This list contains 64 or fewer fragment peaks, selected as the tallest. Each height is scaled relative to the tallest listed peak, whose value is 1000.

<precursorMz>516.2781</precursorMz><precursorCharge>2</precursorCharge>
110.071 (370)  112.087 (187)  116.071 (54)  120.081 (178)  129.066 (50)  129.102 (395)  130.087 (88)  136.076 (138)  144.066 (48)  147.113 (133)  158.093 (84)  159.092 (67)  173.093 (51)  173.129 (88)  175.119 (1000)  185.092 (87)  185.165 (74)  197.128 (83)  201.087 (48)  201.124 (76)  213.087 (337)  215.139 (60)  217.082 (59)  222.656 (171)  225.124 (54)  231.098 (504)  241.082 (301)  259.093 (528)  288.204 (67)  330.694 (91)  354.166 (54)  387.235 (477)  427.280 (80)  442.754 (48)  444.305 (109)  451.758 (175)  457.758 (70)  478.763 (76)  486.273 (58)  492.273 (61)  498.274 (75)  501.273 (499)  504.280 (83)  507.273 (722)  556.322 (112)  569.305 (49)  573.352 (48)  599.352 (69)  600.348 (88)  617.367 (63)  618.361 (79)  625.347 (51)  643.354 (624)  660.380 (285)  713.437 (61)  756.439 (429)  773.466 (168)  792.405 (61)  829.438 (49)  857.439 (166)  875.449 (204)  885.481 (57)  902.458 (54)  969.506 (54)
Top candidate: [Acetyl]-SEISELRR [0.80]
Precursor neutral mass: 1030.542 Da
Annotated peaks: 112.087: imm(R-NH3) | 158.093: y1-NH3 | 173.129: int(IS-CO) | 175.119: y1 | 201.124: int(IS) | 217.082: int(SE) | 231.098: a2 | 241.082: b2-H2O | 259.093: b2 | 330.694: y5^2 | 354.166: b3-H2O | 387.235: y6^2 | 427.280: y3-NH3 | 442.754: y7-H2O^2 | 444.305: y3 | 451.758: y7^2 | 507.273: parent-H2O^2 | 556.322: y4-NH3 | 573.352: y4 | 643.354: y5-NH3 | 660.380: y5 | 756.439: y6-NH3 | 773.466: y6 | 829.438: a7 | 857.439: b7 | 885.481: y7-NH3

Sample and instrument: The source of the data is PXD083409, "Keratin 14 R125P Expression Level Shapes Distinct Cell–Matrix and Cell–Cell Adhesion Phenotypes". The material is from Homo sapiens. Recorded for this sample: material: integrin adhesion complexes from keratinocytes; time: 72 h culture; extract: DTBP-crosslinked integrin adhesion complex isolation, in-gel trypsin digestion. Proteolytic enzyme: trypsin. Measurements were performed with Q Exactive HF as the instrument.